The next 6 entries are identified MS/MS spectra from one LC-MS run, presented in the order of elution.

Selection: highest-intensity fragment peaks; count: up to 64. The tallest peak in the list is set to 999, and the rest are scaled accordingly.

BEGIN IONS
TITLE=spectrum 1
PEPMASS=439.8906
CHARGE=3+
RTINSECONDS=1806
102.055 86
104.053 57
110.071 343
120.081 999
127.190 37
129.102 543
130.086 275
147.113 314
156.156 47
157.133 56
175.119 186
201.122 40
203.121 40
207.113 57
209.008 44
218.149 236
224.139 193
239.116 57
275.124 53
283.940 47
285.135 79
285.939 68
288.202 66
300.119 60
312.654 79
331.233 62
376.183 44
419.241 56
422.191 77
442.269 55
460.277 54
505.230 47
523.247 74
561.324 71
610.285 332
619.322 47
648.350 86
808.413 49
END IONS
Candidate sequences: {"FHHTFSTEIAK": 0.99}
Bond coverage: 9 of 10
Protein's organism: Homo sapiens
Peak assignments:
imm. E 102.06
imm. H 110.07
imm. F 120.08
y1-18 129.10
y1-17 130.09
y1 147.11
y2-17 201.12
y2 218.15
int. HH 275.12
b2 285.14
y3 331.23
b3 422.19
y4-18 442.27
y4 460.28
b4-18 505.23
b4 523.25
y5 561.32
y6 648.35

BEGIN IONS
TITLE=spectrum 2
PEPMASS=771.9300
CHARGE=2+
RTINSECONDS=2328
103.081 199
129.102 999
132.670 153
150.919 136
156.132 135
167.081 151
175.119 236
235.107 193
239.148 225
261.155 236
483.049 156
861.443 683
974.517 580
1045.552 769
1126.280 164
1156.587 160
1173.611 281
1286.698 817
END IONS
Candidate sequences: {"KQLQALSSELAQAR": 0.90}
Bond coverage: 6 of 13
Protein's organism: Homo sapiens
Peak assignments:
y1 175.12
b2-18 239.15
y8 861.44
y9 974.52
y10 1045.55
y11-17 1156.59
y11 1173.61
y12 1286.70

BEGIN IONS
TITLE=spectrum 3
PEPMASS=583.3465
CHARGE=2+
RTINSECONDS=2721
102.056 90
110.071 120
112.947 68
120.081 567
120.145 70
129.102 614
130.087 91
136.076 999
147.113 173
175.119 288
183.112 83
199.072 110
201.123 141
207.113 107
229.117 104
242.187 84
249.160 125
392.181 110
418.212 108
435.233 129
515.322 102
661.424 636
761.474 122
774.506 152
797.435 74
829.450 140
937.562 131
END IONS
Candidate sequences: {"LDYLSSLKVK": 0.85, "something else": 0.15}
Bond coverage: 4 of 9
Protein's organism: Homo sapiens
Peak assignments:
y1-18 129.10
y1-17 130.09
imm. Y 136.08
y1 147.11
a2 201.12
b2 229.12
int. LK 242.19
b3 392.18
y6 661.42
y7 774.51
y8 937.56

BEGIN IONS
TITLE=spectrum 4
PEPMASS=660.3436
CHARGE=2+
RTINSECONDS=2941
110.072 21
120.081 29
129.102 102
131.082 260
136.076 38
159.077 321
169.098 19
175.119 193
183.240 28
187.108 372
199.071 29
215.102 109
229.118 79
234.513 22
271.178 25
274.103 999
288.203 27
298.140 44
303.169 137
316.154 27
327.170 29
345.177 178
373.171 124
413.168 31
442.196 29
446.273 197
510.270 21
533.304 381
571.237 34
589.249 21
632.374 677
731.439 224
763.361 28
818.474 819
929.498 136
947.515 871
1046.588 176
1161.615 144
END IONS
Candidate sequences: {"SADVESVVSGTLR": 0.99}
Bond coverage: 10 of 12
Protein's organism: Homo sapiens
Peak assignments:
a2 131.08
b2 159.08
int. SV-18 169.10
y1 175.12
int. SV 187.11
int. DV 215.10
int. VE 229.12
y2-17 271.18
b3 274.10
y2 288.20
a4 345.18
b4 373.17
y4 446.27
y5 533.30
b6-18 571.24
b6 589.25
y6 632.37
y7 731.44
y8 818.47
y9-18 929.50
y9 947.52
y10 1046.59
y11 1161.62

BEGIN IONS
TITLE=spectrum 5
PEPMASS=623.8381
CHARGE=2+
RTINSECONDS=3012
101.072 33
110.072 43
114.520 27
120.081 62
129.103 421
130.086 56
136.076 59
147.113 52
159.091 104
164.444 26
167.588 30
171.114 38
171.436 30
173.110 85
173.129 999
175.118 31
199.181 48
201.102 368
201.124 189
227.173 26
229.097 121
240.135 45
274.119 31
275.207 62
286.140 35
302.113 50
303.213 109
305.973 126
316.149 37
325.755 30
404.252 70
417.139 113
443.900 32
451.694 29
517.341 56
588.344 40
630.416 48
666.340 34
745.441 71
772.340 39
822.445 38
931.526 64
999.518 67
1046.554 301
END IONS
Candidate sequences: {"SIDWDLLEKK": 0.99}
Bond coverage: 8 of 9
Protein's organism: Homo sapiens
Peak assignments:
y1-18 129.10
y1-17 130.09
y1 147.11
imm. W 159.09
a2 173.13
int. LL-28 199.18
b2 201.12
int. LL 227.17
int. DW-28 274.12
y2 275.21
int. DW 302.11
b3 316.15
y3 404.25
int. DWD 417.14
y4 517.34
y5 630.42
y6 745.44
y7 931.53
y8 1046.55

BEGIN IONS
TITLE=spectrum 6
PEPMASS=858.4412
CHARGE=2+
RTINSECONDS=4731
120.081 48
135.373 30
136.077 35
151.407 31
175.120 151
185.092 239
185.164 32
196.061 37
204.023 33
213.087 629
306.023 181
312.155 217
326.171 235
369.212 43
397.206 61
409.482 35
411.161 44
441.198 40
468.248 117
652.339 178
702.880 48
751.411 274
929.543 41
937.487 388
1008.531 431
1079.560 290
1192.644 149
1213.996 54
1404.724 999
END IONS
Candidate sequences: {"DPVPDLAAWVTSFAAR": 0.99}
Bond coverage: 9 of 15
Protein's organism: Homo sapiens
Peak assignments:
imm. F 120.08
y1 175.12
a2 185.09
b2 213.09
b3 312.16
int. PDL 326.17
int. PDLA 397.21
int. PDLAA 468.25
y6 652.34
y7 751.41
y8 937.49
y9 1008.53
y10 1079.56
y11 1192.64
y13 1404.72

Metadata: The sample was obtained from Homo sapiens. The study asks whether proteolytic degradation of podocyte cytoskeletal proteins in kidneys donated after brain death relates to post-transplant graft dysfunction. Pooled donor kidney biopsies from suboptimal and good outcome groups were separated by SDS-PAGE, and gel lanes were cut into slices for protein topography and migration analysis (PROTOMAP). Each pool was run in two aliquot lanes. Experimental condition: run type: fraction series; material: kidney cortex biopsy, pooled; fraction: gel slice 10. Proteins were proteolysed with trypsin. The experiment used Q Exactive HF as its mass spectrometer.